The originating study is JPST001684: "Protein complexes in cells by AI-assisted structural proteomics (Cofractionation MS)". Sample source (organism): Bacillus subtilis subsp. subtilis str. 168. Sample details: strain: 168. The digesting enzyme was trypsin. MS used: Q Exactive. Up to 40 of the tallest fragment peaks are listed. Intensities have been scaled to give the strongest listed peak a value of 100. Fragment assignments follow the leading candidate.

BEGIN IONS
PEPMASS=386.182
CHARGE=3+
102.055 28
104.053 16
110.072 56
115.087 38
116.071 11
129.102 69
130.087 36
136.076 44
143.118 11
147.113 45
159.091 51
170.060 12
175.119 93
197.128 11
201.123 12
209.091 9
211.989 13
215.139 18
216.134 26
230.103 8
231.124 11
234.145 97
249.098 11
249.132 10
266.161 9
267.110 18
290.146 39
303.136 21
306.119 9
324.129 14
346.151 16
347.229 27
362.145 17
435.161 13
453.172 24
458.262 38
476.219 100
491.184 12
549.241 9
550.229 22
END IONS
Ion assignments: 234.145: y2 | 129.102: y1-18 | 110.072: immonium H | 147.113: y1 | 458.262: y4-18 | 130.087: y1-17 | 102.055: immonium E | 347.229: y3 | 216.134: y2-18 | 453.172: b4 | 550.229: b5 | 104.053: immonium M | 324.129: b3 | 435.161: b4-18 | 306.119: b3-18
Candidate: GEHEPMEISK, 99%
Calculated mass: 1155.5230 Da | Share of listed intensity explained: 46% | Cleavages seen: 6 of 9 | Neutral mass: 1155.524 Da | Residues whose order the peaks leave open: G1-H3, M6-E7